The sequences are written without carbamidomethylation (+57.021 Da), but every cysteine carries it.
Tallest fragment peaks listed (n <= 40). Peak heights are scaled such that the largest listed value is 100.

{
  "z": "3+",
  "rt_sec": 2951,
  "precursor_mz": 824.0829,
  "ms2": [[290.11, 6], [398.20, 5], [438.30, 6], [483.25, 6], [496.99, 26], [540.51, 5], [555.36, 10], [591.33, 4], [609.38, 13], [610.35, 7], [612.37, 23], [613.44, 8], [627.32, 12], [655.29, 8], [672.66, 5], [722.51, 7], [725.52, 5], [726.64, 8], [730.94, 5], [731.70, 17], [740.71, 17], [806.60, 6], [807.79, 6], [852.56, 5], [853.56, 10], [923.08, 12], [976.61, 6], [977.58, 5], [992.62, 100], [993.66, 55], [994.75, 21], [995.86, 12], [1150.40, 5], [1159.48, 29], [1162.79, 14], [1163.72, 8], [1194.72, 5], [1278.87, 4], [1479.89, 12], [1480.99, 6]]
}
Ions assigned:
483.25,b6
496.99,y10(2+)
555.36,y5
609.38,b8-H2O or y19-H2O(3+)
612.37,y6
613.44,y6 iso1
627.32,b8
655.29,b15(2+)
725.52,y7
730.94,b17-H2O(2+)
992.62,y10
993.66,y10 iso1
1162.79,y12
1163.72,y12 iso1
1194.72,b14
Shortlist: {"GPP(+15.99)GSAGSPGKDGLNGLP(+15.99)GPIGP(+15.99)P(+15.99)GPR": 0.15, "GPP(+15.99)GSAGSPGKDGLNGLP(+15.99)GPIGPP(+15.99)GP(+15.99)R": 0.15}
Localization is not certain.
Measured neutral mass: 2469.227 Da

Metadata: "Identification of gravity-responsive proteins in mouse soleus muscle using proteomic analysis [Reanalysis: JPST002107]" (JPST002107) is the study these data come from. Sample: Mus musculus. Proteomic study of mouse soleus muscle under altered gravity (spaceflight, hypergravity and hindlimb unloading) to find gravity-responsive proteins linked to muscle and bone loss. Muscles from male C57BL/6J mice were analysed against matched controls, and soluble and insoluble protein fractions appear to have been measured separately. Protease used: trypsin. Setup: LTQ Orbitrap Elite, CID. MS2 resolution: low (0.5 m/z tolerance).